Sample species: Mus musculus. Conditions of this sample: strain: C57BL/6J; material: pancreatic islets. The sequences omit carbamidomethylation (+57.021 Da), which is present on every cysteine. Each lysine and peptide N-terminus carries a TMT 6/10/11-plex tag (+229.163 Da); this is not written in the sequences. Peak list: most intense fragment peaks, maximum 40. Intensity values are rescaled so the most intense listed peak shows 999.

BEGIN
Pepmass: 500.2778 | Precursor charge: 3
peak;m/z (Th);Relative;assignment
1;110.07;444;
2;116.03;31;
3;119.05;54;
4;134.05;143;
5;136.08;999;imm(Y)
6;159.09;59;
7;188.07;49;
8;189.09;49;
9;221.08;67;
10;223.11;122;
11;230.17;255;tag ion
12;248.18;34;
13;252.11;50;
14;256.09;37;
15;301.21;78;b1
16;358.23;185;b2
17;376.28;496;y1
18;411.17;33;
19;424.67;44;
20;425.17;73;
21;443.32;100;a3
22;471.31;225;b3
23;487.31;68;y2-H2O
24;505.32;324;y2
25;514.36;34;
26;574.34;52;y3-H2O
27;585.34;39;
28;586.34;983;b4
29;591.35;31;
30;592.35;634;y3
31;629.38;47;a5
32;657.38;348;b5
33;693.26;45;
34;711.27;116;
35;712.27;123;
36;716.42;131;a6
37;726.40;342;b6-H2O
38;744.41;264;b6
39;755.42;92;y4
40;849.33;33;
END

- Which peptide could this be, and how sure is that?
  AGIN(deam)ASYSEK
Confidence: 0.99
Competing matches: -

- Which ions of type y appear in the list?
  y1, y2, y3 and y4.

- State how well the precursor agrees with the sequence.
  The error is +2.3 ppm relative to the theoretical m/z of 500.2766.

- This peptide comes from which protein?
  Cation-independent mannose-6-phosphate receptor (Igf2r, Q07113), residues 1529 to 1538.

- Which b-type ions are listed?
  b1, b2, b3, b4, b5 and b6.